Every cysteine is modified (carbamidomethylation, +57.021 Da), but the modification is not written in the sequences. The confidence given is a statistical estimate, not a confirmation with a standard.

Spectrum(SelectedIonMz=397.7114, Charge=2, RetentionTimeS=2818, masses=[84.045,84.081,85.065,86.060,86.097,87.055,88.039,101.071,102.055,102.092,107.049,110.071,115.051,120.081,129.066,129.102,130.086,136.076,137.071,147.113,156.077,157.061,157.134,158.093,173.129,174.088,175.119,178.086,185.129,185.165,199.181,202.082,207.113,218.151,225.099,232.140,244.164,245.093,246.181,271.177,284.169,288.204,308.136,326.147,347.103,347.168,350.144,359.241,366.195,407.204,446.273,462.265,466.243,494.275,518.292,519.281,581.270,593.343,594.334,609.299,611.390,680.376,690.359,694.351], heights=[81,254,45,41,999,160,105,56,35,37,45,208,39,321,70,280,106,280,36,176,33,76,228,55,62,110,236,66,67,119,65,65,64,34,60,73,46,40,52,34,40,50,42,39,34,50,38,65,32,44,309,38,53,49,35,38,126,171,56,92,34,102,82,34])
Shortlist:
1. NSFSALR (confidence 0.99)
Mods: none
Precursor mass error: -0.0 ppm
Matched intensity: 45%
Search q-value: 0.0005
Protein match: Ubiquitin conjugation factor E4 B (A0A8R2ALX6)
Protein positions: 737-743
Protein's organism: Bombyx mori
Residues whose order the peaks leave open: none
Fragment matches: 86.10 -> L/I immonium, 120.08 -> F immonium, 446.27 -> y4, 175.12 -> y1, 157.13 -> int AL-28, 593.34 -> y5, 87.06 -> a1, 174.09 -> a2, 680.38 -> y6, 185.13 -> int AL, 359.24 -> y3, 202.08 -> b2, 158.09 -> y1-17, 288.20 -> y2, 271.18 -> y2-17

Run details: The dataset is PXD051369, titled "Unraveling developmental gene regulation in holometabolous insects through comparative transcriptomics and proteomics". The sample was sourced from Bombyx mori. Conditions of this sample: material: whole animal; time: egg, freshly laid (white); stage: egg. For digestion, trypsin was used. MS/MS on Orbitrap Exploris 480, fragmentation by HCD.